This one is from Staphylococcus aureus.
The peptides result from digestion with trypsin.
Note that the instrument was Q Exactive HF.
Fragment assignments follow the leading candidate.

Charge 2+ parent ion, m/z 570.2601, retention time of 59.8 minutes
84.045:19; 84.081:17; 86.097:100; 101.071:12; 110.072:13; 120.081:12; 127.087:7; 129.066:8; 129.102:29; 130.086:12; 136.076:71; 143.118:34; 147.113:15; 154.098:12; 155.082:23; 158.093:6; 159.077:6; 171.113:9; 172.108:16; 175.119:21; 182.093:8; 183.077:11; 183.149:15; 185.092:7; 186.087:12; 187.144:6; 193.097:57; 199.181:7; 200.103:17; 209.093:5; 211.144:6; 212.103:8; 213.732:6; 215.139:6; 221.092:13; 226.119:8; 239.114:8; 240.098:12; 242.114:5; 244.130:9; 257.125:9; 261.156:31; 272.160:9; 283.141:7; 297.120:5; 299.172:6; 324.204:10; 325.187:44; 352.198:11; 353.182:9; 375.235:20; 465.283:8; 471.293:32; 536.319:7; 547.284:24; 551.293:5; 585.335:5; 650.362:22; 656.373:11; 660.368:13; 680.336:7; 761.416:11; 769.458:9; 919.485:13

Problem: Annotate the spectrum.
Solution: y1 +R (175.119) | y4 +QTF (551.293) | y5 +E (680.336) | b2 +(-17.03)-QQ (240.098) | b3 +G (297.120) | y1-NH3 (158.093) | a1 (84.045) | a2 (212.103) | immonium Q (101.071) | immonium F (120.081) | immonium Y (136.076)

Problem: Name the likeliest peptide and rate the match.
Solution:
1. (-17.03)-QQGYEQTFR: very high

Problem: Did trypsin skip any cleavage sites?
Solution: Zero.